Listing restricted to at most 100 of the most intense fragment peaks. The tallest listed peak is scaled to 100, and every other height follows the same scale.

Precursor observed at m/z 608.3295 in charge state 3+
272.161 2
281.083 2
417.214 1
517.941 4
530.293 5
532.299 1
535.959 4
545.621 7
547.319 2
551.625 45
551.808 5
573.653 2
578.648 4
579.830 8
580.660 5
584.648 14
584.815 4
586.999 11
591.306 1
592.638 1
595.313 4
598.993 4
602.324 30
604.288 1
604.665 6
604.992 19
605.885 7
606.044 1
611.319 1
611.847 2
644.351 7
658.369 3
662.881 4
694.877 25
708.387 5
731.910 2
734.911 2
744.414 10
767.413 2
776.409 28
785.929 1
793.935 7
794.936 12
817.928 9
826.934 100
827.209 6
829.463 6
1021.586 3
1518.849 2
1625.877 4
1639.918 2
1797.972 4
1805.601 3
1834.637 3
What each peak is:
- 272.161: b3
- 417.214: b4-H2O
- 517.941: y13+++
- 551.625: y14+++
- 579.830: y10++
- 584.648: y15+++
- 586.999: prec-CH4SO+++
- 602.324: prec-H2O+++
- 644.351: y11++
- 662.881: y12-CH4SO++
- 694.877: y12++
- 734.911: b13-NH3++
- 744.414: y13-CH4SO++
- 776.409: y13++
- 794.936: y14-CH4SO++
- 817.928: y14-H2O++
- 826.934: y14++
- 829.463: b15++
- 1021.586: y9
- 1639.918: b15-H2O
Candidates:
#1 AVTYTEHAKRKTVTAM[Oxidation], very high, 99%
Modified residues: oxidation on M16
Monoisotopic mass: 1821.9407 Da
Precursor mass error: +14.2 ppm
Bonds covered: 8 of 15
Precursor neutral mass: 1821.967 Da

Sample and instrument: Source organism: Camelus dromedarius. The sample: run type: fraction series; material: supraoptic nucleus; setting: summer; extract: aqueous 2,5-dihydroxybenzoic acid extract, C18 HPLC fraction. Proteolytic digestion was not part of the sample preparation. Which instrument? impact HD.